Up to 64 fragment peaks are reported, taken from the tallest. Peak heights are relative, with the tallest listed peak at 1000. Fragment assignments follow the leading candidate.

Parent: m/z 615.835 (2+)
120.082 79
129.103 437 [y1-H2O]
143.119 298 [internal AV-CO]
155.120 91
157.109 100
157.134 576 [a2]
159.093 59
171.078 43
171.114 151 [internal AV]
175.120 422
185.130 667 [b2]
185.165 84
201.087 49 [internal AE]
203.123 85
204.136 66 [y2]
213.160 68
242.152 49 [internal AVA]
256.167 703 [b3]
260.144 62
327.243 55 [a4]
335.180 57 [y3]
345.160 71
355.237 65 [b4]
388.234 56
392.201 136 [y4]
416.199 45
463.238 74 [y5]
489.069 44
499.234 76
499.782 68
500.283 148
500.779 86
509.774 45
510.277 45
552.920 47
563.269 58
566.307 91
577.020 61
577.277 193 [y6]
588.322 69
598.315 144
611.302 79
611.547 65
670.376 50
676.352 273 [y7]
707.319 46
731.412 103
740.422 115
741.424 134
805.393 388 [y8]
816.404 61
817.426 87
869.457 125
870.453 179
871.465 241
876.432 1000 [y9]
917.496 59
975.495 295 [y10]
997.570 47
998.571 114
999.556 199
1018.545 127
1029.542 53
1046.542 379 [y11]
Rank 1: ALAVAEVNAGMGK
Posterior probability: 0.99
PTMs: none
Elemental formula: C52H91N15O17S
Theoretical neutral mass: 1229.6438 Da
Share of listed intensity explained: 59%
From protein: L-serine dehydratase (DEACI_0848, A0A8S0VY86)
Protein positions: 96-108
Protein's organism: Acididesulfobacillus acetoxydans
Observed mass: 1229.655 Da

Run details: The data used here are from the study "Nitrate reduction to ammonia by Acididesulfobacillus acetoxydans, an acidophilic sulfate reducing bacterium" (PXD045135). Sample origin: Acididesulfobacillus acetoxydans. Conditions of this sample: strain: DSM 29876; material: cells; medium: anoxic basal medium with glycerol and yeast extract; time: mid-exponential phase; treatment: sulfate as electron acceptor (20 mM sulfate). The protease used was trypsin. The mass spectrometer used was Orbitrap Exploris 480, with HCD as the fragmentation method.